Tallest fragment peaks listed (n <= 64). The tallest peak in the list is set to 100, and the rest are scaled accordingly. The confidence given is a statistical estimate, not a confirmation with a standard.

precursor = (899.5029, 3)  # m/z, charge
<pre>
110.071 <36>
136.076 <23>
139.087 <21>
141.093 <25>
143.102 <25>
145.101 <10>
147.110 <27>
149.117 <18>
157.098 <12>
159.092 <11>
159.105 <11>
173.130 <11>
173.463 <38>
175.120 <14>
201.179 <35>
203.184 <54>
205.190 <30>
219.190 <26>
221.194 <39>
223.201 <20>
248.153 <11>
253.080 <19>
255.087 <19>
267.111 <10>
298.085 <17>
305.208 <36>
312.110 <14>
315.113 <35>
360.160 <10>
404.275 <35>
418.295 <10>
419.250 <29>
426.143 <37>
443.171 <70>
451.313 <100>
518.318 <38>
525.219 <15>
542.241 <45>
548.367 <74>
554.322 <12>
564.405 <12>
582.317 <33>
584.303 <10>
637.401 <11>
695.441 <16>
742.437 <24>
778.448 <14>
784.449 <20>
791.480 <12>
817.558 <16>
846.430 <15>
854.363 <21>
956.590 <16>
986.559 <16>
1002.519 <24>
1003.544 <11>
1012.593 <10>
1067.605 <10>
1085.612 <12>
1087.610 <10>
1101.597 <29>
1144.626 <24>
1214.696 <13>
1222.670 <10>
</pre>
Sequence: (itraq8)-VNPC(cam)IGGVILFHETLYQK(itraq8) (very high)
Modified residues: an iTRAQ 8-plex tag on the N-terminus, carbamidomethylation on C4 and an iTRAQ 8-plex tag on K18; Elemental formula: C110[13C]14H198N30[15N]2O32S; Precursor error: -4.2 ppm; Cleavages seen: 10 of 17; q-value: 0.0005; Residues whose order the peaks leave open: P3-G7, L10-F11, T14-L15, Y16-Q17
Annotation:
<pre>
110.071 <36> imm. H
136.076 <23> imm. Y
139.087 <21> unknown
141.093 <25> unknown
143.102 <25> unknown
145.101 <10> unknown
147.110 <27> unknown
149.117 <18> unknown
157.098 <12> unknown
159.092 <11> unknown
159.105 <11> unknown
173.130 <11> unknown
173.463 <38> unknown
175.120 <14> unknown
201.179 <35> unknown
203.184 <54> unknown
205.190 <30> unknown
219.190 <26> unknown
221.194 <39> unknown
223.201 <20> unknown
248.153 <11> unknown
253.080 <19> unknown
255.087 <19> unknown
267.111 <10> unknown
298.085 <17> unknown
305.208 <36> unknown
312.110 <14> unknown
315.113 <35> unknown
360.160 <10> unknown
404.275 <35> b1
418.295 <10> unknown
419.250 <29> unknown
426.143 <37> unknown
443.171 <70> unknown
451.313 <100> y1
518.318 <38> b2
525.219 <15> unknown
542.241 <45> unknown
548.367 <74> unknown
554.322 <12> unknown
564.405 <12> unknown
582.317 <33> unknown
584.303 <10> unknown
637.401 <11> unknown
695.441 <16> unknown
742.437 <24> y3
778.448 <14> unknown
784.449 <20> unknown
791.480 <12> unknown
817.558 <16> unknown
846.430 <15> unknown
854.363 <21> unknown
956.590 <16> y5
986.559 <16> unknown
1002.519 <24> b7
1003.544 <11> unknown
1012.593 <10> unknown
1067.605 <10> y6-H2O
1085.612 <12> y6
1087.610 <10> unknown
1101.597 <29> b8
1144.626 <24> unknown
1214.696 <13> b9
1222.670 <10> y7
</pre>

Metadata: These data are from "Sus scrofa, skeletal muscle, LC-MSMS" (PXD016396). Sample: Sus scrofa domesticus. The digest was prepared with trypsin. Measured on Orbitrap Fusion (HCD).